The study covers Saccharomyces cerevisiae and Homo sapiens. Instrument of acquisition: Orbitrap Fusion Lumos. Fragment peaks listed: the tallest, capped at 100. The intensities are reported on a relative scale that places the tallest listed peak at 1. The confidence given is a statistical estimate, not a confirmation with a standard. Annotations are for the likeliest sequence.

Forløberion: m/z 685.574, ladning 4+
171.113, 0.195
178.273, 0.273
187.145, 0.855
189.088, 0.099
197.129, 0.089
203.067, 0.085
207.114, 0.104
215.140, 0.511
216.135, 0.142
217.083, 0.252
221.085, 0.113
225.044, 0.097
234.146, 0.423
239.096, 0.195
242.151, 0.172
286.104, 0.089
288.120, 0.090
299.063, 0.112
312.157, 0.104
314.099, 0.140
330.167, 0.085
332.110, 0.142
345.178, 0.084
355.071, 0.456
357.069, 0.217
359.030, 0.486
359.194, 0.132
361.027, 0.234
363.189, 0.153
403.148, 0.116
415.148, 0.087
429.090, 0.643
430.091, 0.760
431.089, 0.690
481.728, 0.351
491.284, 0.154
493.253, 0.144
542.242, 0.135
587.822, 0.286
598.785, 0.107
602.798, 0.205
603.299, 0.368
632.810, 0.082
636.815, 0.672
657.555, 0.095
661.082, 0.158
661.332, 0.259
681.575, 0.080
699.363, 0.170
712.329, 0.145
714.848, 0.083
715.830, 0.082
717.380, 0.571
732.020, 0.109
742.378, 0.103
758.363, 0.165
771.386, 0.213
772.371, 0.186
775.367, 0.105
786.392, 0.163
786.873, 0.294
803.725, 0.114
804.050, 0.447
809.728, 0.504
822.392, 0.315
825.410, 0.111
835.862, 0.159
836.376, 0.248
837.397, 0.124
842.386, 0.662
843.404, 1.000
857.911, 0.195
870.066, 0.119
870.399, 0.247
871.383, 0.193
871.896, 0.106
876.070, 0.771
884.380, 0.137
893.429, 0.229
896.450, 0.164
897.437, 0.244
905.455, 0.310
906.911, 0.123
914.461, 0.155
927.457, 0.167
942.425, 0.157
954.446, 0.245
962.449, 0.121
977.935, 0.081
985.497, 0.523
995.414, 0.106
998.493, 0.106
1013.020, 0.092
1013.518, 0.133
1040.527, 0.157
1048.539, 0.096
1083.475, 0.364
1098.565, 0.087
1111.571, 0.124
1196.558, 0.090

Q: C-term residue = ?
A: The residue is lysine (K).

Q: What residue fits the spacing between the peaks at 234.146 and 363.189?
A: The difference is 129.043, which corresponds to glutamate (E), residue mass 129.043.

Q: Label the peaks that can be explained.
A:
a2	187.145
int(TD-28)	189.088
b2-18	197.129
int(DS)	203.067
b2	215.140
y2-18	216.135
int(TD)	217.083
y2	234.146
int(SEA)	288.120
b3-18	312.157
int(DSE-18)	314.099
b3	330.167
int(DSE)	332.110
y3-18	345.178
y6(2+)	359.194
y3	363.189
int(DSEA)	403.148
y4	491.284
y9-98(2+)	493.253
y9(2+)	542.242
y10(2+)	598.785
y5-17	603.299
p-98(4+)	661.082
p-98(4+) iso1	661.332
y6-18	699.363
y6	717.380
y20(3+)	732.020
b15(2+)	772.371
y22(3+)	804.050
y23(3+)	842.386
y24(3+)	876.070
y7	884.380
y17-98(2+)	905.455
y8-98	914.461
y17(2+)	954.446
y9-98	985.497
y8-17	995.414
y19-98(2+)	1013.020
y19-98(2+) iso1	1013.518
b10-17	1040.527
y20-98(2+)	1048.539
y9	1083.475
y10	1196.558

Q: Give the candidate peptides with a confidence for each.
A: ITDSEASKPKDGQDAIAQS(ph)PEKESK
How sure: 99%
Lower-ranked matches: none found